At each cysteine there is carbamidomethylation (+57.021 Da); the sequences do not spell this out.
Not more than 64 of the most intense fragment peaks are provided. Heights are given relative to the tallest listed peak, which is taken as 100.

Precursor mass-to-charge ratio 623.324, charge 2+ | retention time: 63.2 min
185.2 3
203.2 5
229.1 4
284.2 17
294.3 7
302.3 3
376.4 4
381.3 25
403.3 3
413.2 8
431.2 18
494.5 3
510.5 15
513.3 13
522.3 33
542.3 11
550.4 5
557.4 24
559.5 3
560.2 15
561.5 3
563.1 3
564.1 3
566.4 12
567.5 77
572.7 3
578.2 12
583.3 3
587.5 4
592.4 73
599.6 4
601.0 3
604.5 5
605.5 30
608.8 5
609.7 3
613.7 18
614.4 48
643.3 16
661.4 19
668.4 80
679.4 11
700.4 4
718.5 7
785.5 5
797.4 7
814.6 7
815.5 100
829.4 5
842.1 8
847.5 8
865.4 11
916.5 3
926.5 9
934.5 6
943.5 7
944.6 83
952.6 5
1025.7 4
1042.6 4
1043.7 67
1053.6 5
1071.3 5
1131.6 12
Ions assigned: 294.3 y2 +LR[Label:13C(6)] | 381.3 y3 +S | 510.5 y4 +E | 567.5 y5 +G | 668.4 y6 +T | 815.5 y7 +F | 944.6 y8 +E | 1043.7 y9 +V | 522.3 y9^2+ | 203.2 b2 +TT | 302.3 b3 +V | 431.2 b4 +E | 578.2 b5 +F | 679.4 b6 +T | 865.4 b8 +GE | 952.6 b9 +S | 797.4 y7-H2O | 926.5 y8-H2O | 1025.7 y9-H2O | 513.3 y9-H2O^2+ | 185.2 b2-H2O | 413.2 b4-H2O | 560.2 b5-H2O | 661.4 b6-H2O | 718.5 b7-H2O | 847.5 b8-H2O | 934.5 b9-H2O | 403.3 a4 | 284.2 b3-H2O or y5^2+ | 614.4 precursor-H2O^2+
Hits:
* TTVEFTGESLR[Label:13C(6)] (prob. 0.99)
Bond coverage: 8 of 10
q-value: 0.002
Species: Saccharomyces cerevisiae

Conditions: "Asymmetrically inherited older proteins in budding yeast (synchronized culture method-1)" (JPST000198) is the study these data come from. The sample was obtained from Saccharomyces cerevisiae. The study looks for older proteins that are asymmetrically kept by budding yeast mother cells during division. Cells were synchronized in G1 with alpha-factor mating pheromone, then grown through one cycle while newly made proteins were labelled with a stable isotope amino acid. Mother and daughter cells were then separated and analysed in three datasets, each split into fractions. Recorded for this sample: material: mother cells; treatment: alpha-factor synchronization; time: one cell cycle after G1 release; fraction: fraction 4. The proteins underwent trypsin digestion. The spectra were recorded on LTQ Orbitrap. Fragment tolerance: 0.5 m/z.